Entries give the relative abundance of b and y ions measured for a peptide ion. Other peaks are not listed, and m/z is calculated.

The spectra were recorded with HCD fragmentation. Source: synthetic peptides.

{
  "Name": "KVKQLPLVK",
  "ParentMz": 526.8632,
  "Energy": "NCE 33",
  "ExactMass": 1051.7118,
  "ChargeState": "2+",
  "mz": [147.113, 228.171, 246.181, 347.734, 356.266, 359.265, 404.276, 413.281, 453.810, 456.318, 462.816, 484.324, 569.402, 597.408, 694.461, 697.461, 807.545, 825.556, 906.614, 924.624],
  "intensity": [0.745, 0.298, 0.511, 0.128, 0.064, 0.085, 0.192, 0.277, 0.043, 1.000, 0.064, 0.064, 0.341, 0.277, 0.043, 0.319, 0.341, 0.808, 0.234, 0.341],
  "ion": ["y1", "b2", "y2", "b6(2+)", "b3", "y3", "b7(2+)", "y7(2+)", "b8(2+)", "y4", "y8(2+)", "b4", "y5", "b5", "b6", "y6", "b7", "y7", "b8", "y8"]
}

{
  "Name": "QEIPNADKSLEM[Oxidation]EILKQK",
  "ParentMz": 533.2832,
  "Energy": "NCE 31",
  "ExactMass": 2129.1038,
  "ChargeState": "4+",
  "mz": [147.113, 258.108, 258.679, 275.171, 315.221, 371.193, 403.266, 453.260, 454.927, 493.269, 516.350, 516.948, 517.781, 554.963, 574.323, 587.313, 613.307, 617.839, 625.008, 629.434, 662.007, 681.887, 739.400, 751.346, 758.477, 774.919, 831.940, 880.467, 905.512, 1034.555, 1234.671],
  "intensity": [0.090, 0.080, 0.020, 0.090, 0.030, 0.040, 0.090, 0.050, 0.040, 0.020, 0.220, 0.030, 0.050, 0.050, 0.040, 1.000, 0.020, 0.130, 0.080, 0.100, 0.030, 0.060, 0.060, 0.030, 0.060, 0.150, 0.150, 0.070, 0.020, 0.020, 0.010],
  "ion": ["y1", "b2", "y4(2+)", "y2", "y5(2+)", "b3", "y3", "y7(2+)", "y11(3+)", "y12(3+)", "y4", "y13(3+)", "y8(2+)", "y14(3+)", "y9(2+)", "y15(3+)", "b11(2+)", "y10(2+)", "y16(3+)", "y5", "b17(3+)", "y11(2+)", "y12(2+)", "b13(2+)", "y6", "y13(2+)", "y14(2+)", "y15(2+)", "y7", "y8", "y10"]
}

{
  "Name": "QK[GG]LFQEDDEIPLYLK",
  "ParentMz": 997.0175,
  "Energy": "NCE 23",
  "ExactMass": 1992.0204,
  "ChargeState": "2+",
  "mz": [260.197, 371.204, 423.260, 484.288, 633.397, 746.481, 759.415, 785.891, 932.988, 990.551, 1105.578, 1234.620, 1360.638, 1362.679, 1509.747, 1622.831],
  "intensity": [0.120, 0.120, 0.140, 0.140, 1.000, 0.090, 0.060, 0.050, 0.060, 0.080, 0.150, 0.240, 0.290, 0.170, 0.200, 0.190],
  "ion": ["y2", "b2", "y3", "b3", "y5", "y6", "b5", "b12(2+)", "y14(2+)", "y8", "y9", "y10", "b10", "y11", "y12", "y13"]
}

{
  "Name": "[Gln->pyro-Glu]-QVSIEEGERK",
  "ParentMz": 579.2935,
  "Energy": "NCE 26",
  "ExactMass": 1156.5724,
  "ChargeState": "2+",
  "mz": [147.113, 298.140, 303.214, 374.185, 411.224, 430.727, 474.243, 489.278, 523.777, 540.266, 618.321, 669.309, 747.363, 860.447, 947.479, 1011.474],
  "intensity": [0.130, 0.130, 0.180, 0.090, 0.300, 0.190, 0.650, 0.460, 0.040, 0.170, 0.680, 0.030, 1.000, 0.090, 0.080, 0.110],
  "ion": ["y1", "b3", "y2", "y6(2+)", "b4", "y7(2+)", "y8(2+)", "y4", "y9(2+)", "b5", "y5", "b6", "y6", "y7", "y8", "b9"]
}

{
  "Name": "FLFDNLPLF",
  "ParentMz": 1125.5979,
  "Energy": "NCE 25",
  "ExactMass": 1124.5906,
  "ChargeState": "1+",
  "mz": [261.160, 279.170, 376.223, 408.228, 489.307, 523.255, 637.298, 750.382, 847.435, 865.445, 960.519],
  "intensity": [0.080, 0.030, 0.500, 0.040, 0.150, 0.090, 0.320, 1.000, 0.100, 0.060, 0.110],
  "ion": ["b2", "y2", "y3", "b3", "y4", "b4", "b5", "b6", "b7", "y7", "b8"]
}

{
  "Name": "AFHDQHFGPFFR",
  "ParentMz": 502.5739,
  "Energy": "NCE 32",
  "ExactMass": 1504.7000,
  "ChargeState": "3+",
  "mz": [175.119, 219.113, 283.658, 322.187, 356.172, 368.662, 385.703, 442.196, 454.232, 469.256, 470.707, 471.199, 566.309, 575.775, 599.257, 623.330, 644.305, 717.839, 736.316, 770.398, 907.457, 1035.516, 1150.543],
  "intensity": [0.110, 0.040, 0.170, 0.050, 0.070, 0.160, 0.020, 0.030, 0.120, 0.090, 0.040, 0.120, 0.390, 0.140, 0.100, 1.000, 0.390, 0.030, 0.120, 0.490, 0.090, 0.070, 0.050],
  "ion": ["y1", "b2", "y4(2+)", "y2", "b3", "b6(2+)", "y6(2+)", "b7(2+)", "y7(2+)", "y3", "b8(2+)", "b4", "y4", "y9(2+)", "b5", "y5", "y10(2+)", "y11(2+)", "b6", "y6", "y7", "y8", "y9"]
}

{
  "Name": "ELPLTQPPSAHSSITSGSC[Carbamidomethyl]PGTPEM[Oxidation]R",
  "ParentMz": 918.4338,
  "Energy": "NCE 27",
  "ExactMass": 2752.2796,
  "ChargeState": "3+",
  "mz": [243.134, 402.189, 453.271, 482.205, 548.250, 554.318, 682.377, 706.319, 803.372, 860.375, 963.402, 987.936, 1036.462, 1050.434, 1100.491, 1107.456, 1151.015, 1194.488, 1207.557, 1256.084, 1295.536],
  "intensity": [0.068, 0.055, 0.027, 0.027, 0.123, 0.027, 0.041, 0.014, 0.219, 0.014, 0.041, 0.055, 1.000, 0.027, 0.041, 0.055, 0.137, 0.041, 0.041, 0.151, 0.055],
  "ion": ["b2", "y7(2+)", "b4", "y8(2+)", "y4", "b5", "b6", "y6", "y7", "y16(2+)", "y8", "y19(2+)", "y20(2+)", "y9", "y21(2+)", "y10", "y22(2+)", "y11", "y23(2+)", "y24(2+)", "y12"]
}

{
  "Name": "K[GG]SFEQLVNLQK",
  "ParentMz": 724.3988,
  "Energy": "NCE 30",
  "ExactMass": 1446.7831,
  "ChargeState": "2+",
  "mz": [147.113, 275.171, 330.177, 388.255, 424.219, 473.753, 477.246, 502.298, 530.775, 587.317, 601.367, 606.288, 714.451, 734.347, 842.509, 847.431, 946.499, 971.552, 1060.542, 1118.620, 1173.626, 1205.652, 1301.685],
  "intensity": [0.290, 0.390, 0.420, 0.290, 0.040, 0.060, 0.270, 0.970, 0.060, 0.080, 0.520, 0.230, 0.460, 0.210, 0.420, 0.330, 0.410, 0.540, 0.190, 1.000, 0.220, 0.590, 0.080],
  "ion": ["y1", "y2", "b2", "y3", "b6(2+)", "b7(2+)", "b3", "y4", "b8(2+)", "b9(2+)", "y5", "b4", "y6", "b5", "y7", "b6", "b7", "y8", "b8", "y9", "b9", "y10", "b10"]
}

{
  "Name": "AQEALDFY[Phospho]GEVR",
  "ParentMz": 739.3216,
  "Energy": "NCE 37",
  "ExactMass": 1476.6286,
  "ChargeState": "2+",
  "mz": [175.119, 200.103, 274.187, 329.146, 400.183, 403.230, 425.678, 460.251, 703.281, 850.349, 965.376, 1078.460, 1149.498, 1278.540],
  "intensity": [0.340, 0.860, 0.350, 0.500, 0.100, 0.030, 0.030, 0.200, 0.280, 0.940, 1.000, 0.500, 0.420, 0.160],
  "ion": ["y1", "b2", "y2", "b3", "b4", "y3", "y6(2+)", "y4", "y5", "y6", "y7", "y8", "y9", "y10"]
}

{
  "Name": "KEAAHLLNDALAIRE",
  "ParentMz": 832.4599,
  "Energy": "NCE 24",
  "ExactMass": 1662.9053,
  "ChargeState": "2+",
  "mz": [650.362, 672.404, 703.891, 768.412, 901.474, 1014.558, 1127.642],
  "intensity": [0.500, 0.500, 0.500, 0.500, 0.500, 1.000, 0.500],
  "ion": ["b6", "y6", "y13(2+)", "y14(2+)", "y8", "y9", "y10"]
}

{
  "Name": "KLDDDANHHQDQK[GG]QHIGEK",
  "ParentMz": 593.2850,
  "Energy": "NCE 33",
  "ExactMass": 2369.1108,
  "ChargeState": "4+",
  "mz": [147.113, 242.186, 333.177, 357.213, 446.261, 487.911, 523.736, 533.598, 583.320, 587.267, 595.291, 633.633, 645.279, 662.834, 671.976, 679.988, 709.308, 710.318, 711.378, 731.363, 742.009, 748.013, 799.893, 909.406, 1007.460, 1019.478, 1196.602],
  "intensity": [0.400, 0.139, 0.631, 0.108, 0.369, 0.431, 0.169, 0.154, 0.369, 0.139, 0.139, 0.154, 0.262, 0.139, 0.200, 0.139, 0.123, 0.800, 0.139, 0.462, 0.477, 1.000, 0.169, 0.323, 0.169, 0.185, 0.139],
  "ion": ["y1", "b2", "y3", "b3", "y4", "y11(3+)", "b9(2+)", "y12(3+)", "y5", "b5", "y14(3+)", "y15(3+)", "b11(2+)", "y10(2+)", "y16(3+)", "b16(3+)", "b12(2+)", "y17(3+)", "y6", "y11(2+)", "b18(3+)", "y18(3+)", "y12(2+)", "b8", "y16(2+)", "b16(2+)", "y9"]
}